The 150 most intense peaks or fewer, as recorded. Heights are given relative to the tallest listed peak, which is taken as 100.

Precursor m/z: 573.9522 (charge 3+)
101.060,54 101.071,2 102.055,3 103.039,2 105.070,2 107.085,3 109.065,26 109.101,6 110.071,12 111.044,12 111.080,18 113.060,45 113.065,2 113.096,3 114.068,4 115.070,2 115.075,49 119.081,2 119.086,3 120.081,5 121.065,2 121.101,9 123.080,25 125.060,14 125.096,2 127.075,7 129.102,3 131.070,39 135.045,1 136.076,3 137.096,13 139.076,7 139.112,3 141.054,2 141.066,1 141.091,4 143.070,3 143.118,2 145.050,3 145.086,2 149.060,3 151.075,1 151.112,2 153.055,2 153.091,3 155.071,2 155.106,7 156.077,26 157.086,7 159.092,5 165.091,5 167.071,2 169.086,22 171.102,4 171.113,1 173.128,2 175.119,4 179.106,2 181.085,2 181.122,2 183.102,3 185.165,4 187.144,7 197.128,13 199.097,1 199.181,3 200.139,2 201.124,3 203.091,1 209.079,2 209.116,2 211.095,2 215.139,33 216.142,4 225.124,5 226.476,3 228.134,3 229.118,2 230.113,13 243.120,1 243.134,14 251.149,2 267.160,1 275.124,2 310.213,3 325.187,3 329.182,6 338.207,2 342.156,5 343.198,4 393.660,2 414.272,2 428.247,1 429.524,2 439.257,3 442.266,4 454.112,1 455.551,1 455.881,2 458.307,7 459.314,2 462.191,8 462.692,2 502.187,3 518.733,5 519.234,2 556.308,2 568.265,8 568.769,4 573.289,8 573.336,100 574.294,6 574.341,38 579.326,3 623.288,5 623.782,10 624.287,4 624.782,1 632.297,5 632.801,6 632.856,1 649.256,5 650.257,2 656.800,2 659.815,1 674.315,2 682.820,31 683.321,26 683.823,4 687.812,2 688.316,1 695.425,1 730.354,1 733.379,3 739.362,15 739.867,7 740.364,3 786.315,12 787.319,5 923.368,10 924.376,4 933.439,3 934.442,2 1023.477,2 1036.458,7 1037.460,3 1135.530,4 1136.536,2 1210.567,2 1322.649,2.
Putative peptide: ELITQVIHHFC(cam)WH
Confidence in the match: 0.99
Mods: carbamidomethylation on C11; Formula: C80H114N22O19S; Error: -0.2 ppm; Matched intensity: 32%; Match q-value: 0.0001; Measured neutral mass: 1718.835 Da
Peak annotations: 215.139 [a2+], 682.820 [y10++], 156.077 [y1+], 683.321 [y10++ isotope], 739.362 [y11++], 243.134 [b2+], 786.315 [y5+], 110.071 [H immonium], 623.782 [y9-NH3++], 923.368 [y6+], 462.191 [y6++], 568.265 [y8++], 739.867 [y11++ isotope], 1036.458 [y7+], 329.182 [internal TQV], 632.801 [y9++ isotope], 120.081 [F immonium], 787.319 [y5+ isotope], 342.156 [y2+], 518.733 [y7++], 632.297 [y9++], 159.092 [W immonium], 649.256 [y4+], 225.124 [b2-H2O+], 442.266 [internal ITQV], 216.142 [a2+ isotope], 568.769 [y8++ isotope], 683.823 [y10++ 2nd isotope], 924.376 [y6+ isotope], 624.287 [y9-NH3++ isotope], 1135.530 [y8+], 343.198 [internal ITQ], 502.187 [y3+], 102.055 [a1+], 439.257 [b4-H2O+], 325.187 [internal ITQ-H2O], 740.364 [y11++ 2nd isotope], 1037.460 [y7+ isotope], 338.207 [b3-H2O+], 1136.536 [y8+ isotope], 393.660 [y5++], 519.234 [y7++ isotope], 462.692 [y6++ isotope], 101.071 [Q immonium], 650.257 [y4+ isotope], 730.354 [y11-H2O++], 455.551 [y10+++]

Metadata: Peptides were generated by digestion with trypsin. Fragmentation by HCD; spectra measured on Orbitrap Exploris 480.